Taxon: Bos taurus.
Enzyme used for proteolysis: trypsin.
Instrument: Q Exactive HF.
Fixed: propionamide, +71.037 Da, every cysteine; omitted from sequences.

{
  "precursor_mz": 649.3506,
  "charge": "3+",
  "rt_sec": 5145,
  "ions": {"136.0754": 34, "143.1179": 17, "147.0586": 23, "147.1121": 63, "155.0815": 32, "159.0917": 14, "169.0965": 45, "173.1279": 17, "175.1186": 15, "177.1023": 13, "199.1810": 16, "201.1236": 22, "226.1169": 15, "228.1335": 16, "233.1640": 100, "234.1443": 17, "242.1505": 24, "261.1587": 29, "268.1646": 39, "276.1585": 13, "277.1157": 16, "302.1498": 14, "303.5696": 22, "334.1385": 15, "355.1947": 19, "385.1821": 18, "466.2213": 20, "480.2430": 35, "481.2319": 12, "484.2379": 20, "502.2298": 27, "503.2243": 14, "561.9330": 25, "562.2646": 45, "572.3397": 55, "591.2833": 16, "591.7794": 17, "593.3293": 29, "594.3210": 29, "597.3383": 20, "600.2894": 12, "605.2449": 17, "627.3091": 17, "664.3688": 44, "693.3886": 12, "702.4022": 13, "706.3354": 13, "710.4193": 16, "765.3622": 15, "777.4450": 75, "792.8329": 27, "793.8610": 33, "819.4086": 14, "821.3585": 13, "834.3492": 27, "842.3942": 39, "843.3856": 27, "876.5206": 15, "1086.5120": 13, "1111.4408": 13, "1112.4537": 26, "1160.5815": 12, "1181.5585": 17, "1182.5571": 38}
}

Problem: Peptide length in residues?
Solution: Length: 18 residues.

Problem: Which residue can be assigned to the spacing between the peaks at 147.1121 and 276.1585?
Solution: A gap of 129.0464 fits glutamate (E), residue mass 129.0426.

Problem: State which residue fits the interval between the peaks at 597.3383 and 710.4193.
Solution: The spacing of 113.0810 matches leucine or isoleucine (L/I), whose residue mass is 113.0841.

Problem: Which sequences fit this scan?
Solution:
1. QLIQGGLADCVLALGFEK (confidence 99%)

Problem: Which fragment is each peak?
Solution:
| m/z | ion |
|---|---|
| 777.4450 | y7 |
| 147.1121 | y1 |
| 664.3688 | y6 |
| 480.2430 | y4 |
| 593.3293 | y5 |
| 502.2298 | internal-DCVL |
| 242.1505 | b2 |
| 597.3383 | b6 |
| 710.4193 | b7 |
| 228.1335 | internal-GGL |
| 334.1385 | internal-GFE |
| 876.5206 | y8 |
| 276.1585 | y2 |
| 693.3886 | b7-NH3 |

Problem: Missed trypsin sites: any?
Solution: None were missed.